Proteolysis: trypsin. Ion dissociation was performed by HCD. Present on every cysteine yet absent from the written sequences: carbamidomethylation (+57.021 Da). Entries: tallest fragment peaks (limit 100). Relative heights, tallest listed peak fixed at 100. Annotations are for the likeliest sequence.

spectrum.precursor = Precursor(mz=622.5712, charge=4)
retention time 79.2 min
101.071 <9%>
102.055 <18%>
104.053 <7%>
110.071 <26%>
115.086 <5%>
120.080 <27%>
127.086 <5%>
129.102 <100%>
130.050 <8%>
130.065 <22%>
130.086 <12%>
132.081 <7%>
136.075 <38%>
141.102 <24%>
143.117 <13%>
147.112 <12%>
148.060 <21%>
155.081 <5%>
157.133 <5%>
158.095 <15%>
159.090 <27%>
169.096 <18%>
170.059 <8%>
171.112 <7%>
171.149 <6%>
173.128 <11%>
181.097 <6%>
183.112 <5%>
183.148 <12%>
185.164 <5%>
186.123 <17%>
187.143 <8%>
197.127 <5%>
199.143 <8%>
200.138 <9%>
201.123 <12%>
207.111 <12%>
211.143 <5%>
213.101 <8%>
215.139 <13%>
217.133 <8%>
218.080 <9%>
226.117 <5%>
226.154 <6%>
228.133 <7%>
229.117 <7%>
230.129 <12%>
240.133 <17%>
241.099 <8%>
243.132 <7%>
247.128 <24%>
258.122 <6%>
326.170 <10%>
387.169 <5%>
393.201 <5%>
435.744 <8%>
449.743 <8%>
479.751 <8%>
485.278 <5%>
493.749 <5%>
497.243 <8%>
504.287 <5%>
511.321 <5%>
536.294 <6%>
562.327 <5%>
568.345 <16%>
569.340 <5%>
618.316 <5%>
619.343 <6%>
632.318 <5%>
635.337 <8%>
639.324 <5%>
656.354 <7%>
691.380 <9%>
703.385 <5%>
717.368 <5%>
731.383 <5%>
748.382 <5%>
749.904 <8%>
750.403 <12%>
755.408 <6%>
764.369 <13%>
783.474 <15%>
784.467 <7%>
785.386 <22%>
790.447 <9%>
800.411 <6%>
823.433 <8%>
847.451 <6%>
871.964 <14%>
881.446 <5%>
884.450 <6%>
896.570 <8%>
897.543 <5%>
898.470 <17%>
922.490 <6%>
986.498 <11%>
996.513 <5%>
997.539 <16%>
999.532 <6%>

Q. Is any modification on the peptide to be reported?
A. Yes, the peptide carries oxidation on M6.

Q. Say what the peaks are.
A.
  129.102 y1-H2O
  120.080 F immonium
  159.090 W immonium
  102.055 E immonium
  568.345 y6
  783.474 y8
  871.964 y16++
  750.403 y14++ M+1
  130.086 y1-NH3
  230.129 a2
  147.112 y1
  497.243 b5
  823.433 y15++
  749.904 y14++
  104.053 M immonium
  922.490 y17++
  258.122 b2
  618.316 parent-NH3++++
  511.321 y5

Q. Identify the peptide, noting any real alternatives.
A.
* WAPAAM[Oxidation]TPFTEDEKISKGPGPLK, probability 0.99